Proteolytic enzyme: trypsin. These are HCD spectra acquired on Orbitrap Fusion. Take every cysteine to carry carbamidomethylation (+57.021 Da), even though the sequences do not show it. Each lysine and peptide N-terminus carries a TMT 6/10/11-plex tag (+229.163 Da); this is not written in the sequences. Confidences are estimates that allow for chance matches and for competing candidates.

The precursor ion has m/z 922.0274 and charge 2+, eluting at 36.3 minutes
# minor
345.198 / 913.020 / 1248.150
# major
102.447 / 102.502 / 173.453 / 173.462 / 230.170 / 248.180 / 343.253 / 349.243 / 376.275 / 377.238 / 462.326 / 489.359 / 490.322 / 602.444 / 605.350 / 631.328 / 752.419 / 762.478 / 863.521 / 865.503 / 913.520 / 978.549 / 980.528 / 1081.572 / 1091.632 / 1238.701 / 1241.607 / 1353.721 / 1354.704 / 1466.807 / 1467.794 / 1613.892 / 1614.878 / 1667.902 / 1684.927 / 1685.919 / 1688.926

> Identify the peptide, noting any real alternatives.
FIDFIDTCLIK [firm]

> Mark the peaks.
230.170	cleaved tag
349.243	a1
376.275	y1
377.238	b1
462.326	a2
489.359	y2
490.322	b2
602.444	y3
605.350	b3
752.419	b4
762.478	y4
863.521	y5
865.503	b5
913.020	p-H2O++
913.520	p-NH3++
978.549	y6
980.528	b6
1081.572	b7
1091.632	y7
1238.701	y8
1241.607	b8
1353.721	y9
1466.807	y10

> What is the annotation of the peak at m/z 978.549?
m/z 978.549 is labelled y6, which refers to the last 6 residues (DTCLIK), charge 1+.

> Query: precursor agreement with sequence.
Computed m/z 922.0256, giving +1.9 ppm error.

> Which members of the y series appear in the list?
y1, y2, y3, y4, y5, y6, y7, y8, y9 and y10.